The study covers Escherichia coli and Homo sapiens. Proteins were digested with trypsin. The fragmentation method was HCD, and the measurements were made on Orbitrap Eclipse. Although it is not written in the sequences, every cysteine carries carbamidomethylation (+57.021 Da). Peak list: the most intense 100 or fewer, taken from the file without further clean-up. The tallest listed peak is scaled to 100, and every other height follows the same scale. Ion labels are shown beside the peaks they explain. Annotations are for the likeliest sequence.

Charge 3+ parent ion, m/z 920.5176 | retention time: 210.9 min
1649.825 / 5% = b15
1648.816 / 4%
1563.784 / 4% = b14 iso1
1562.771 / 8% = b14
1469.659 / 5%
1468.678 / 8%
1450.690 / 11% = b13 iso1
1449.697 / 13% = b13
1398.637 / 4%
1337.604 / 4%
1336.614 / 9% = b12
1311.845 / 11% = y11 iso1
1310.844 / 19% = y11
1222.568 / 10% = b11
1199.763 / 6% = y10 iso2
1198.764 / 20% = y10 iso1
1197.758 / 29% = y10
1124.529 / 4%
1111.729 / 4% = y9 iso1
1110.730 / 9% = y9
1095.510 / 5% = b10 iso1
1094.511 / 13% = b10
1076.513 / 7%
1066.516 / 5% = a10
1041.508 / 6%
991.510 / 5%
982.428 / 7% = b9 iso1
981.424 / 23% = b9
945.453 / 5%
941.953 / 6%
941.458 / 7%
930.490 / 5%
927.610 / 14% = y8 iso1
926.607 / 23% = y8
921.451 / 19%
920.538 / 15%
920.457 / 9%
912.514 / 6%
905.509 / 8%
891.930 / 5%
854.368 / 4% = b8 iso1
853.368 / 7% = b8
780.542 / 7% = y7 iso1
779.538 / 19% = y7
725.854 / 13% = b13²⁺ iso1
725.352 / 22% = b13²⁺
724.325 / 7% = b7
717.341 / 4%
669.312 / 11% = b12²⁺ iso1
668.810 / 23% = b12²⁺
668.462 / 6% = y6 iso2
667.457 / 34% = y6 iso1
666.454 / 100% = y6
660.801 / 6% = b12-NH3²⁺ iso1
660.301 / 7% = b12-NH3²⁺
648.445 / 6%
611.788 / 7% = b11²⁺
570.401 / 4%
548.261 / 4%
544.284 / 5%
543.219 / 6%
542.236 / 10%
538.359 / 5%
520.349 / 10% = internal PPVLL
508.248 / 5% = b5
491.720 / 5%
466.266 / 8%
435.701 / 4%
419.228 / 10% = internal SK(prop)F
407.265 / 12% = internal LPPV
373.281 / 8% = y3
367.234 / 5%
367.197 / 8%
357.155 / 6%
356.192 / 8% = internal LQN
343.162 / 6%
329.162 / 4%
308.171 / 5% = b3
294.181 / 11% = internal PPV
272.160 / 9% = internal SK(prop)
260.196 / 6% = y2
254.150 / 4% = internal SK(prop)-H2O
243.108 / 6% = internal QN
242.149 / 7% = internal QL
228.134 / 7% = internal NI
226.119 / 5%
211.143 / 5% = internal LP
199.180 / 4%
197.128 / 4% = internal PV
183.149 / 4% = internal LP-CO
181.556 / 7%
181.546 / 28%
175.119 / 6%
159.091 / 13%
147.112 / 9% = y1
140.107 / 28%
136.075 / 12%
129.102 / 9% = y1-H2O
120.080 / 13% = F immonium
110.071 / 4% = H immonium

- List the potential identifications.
  LGHAETDEQLQNIISK(prop)FLPPVLLK
How sure: 90%

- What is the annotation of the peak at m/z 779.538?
  The signal at m/z 779.538 is annotated y7: the last 7 residues (LPPVLLK), charge 1+.

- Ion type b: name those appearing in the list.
  b3, b5, b7, b8, b9, b10, b11, b12, b13, b14 and b15.